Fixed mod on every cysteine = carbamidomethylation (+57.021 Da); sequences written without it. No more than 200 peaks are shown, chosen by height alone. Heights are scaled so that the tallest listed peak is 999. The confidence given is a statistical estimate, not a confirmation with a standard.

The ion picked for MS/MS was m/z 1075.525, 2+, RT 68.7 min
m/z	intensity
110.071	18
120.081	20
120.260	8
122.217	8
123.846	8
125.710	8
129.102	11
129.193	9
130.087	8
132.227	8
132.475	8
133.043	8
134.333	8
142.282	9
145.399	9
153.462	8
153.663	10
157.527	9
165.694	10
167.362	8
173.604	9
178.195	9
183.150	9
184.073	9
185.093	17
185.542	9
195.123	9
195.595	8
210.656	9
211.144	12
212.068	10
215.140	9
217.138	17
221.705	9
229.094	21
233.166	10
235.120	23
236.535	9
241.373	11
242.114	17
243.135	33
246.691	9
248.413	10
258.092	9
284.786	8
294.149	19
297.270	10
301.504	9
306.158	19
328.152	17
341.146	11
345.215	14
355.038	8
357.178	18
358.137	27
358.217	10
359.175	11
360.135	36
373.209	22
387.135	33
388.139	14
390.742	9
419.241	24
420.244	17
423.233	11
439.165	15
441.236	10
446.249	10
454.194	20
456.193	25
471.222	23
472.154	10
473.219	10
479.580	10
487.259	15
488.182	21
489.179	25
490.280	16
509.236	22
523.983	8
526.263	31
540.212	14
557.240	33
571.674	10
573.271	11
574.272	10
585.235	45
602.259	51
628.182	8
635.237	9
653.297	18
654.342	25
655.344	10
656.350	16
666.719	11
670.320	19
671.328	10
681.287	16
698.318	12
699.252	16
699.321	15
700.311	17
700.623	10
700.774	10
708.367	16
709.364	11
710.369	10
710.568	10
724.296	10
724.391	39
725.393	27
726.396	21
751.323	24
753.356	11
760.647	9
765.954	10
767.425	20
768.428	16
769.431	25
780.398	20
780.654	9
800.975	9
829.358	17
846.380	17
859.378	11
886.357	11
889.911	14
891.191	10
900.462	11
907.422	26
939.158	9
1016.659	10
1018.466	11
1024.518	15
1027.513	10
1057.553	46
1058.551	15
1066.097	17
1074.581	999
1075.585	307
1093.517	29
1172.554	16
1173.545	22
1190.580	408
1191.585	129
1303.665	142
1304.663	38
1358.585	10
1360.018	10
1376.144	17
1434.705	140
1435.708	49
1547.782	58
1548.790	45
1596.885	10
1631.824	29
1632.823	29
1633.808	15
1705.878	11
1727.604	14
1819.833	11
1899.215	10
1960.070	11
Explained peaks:
751.323 y7
907.422 y8
1093.517 y10
1190.580 y11
1303.665 y12
1434.705 y13
1547.782 y14
1018.466 y18++
243.135 b2
357.178 b3
471.222 b4
602.259 b5
846.380 b7
1172.554 y11-H2O
1173.545 y11-NH3
454.194 b4-NH3
585.235 b5-NH3
698.318 b6-NH3
829.358 b7-NH3
215.140 a2
183.150 internal LP-CO
185.093 internal PS
211.144 internal LP
229.094 internal NN
341.146 internal PQD
358.137 internal ENN
358.217 internal LML
359.175 internal NML
360.135 internal NNM
473.219 internal NNML
489.179 internal ENNM
699.321 b6-NH3 isotope
1191.585 y11 isotope
1304.663 y12 isotope
1435.708 y13 isotope
1548.790 y14 isotope
Match: LENNMLMLPSVRPQDAGTY at M+1 [good, 90%]
Chemical formula: C92H149N25O30S2 | Calculated mass: 2148.0344 Da | Matched intensity: 34% | Observed mass: 2149.035 Da (M+1 peak)

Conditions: The sample is from Homo sapiens. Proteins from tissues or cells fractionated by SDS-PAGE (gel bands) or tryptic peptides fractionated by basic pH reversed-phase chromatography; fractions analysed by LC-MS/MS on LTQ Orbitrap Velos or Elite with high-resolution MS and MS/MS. Recorded for this sample: clinical group: histologically normal; time: adult; material: urinary bladder; extract: basic reversed-phase peptide fractionation; method: basic reversed-phase fractionation, LTQ Orbitrap Elite; fraction: 20. For these spectra the fragmentation method was HCD.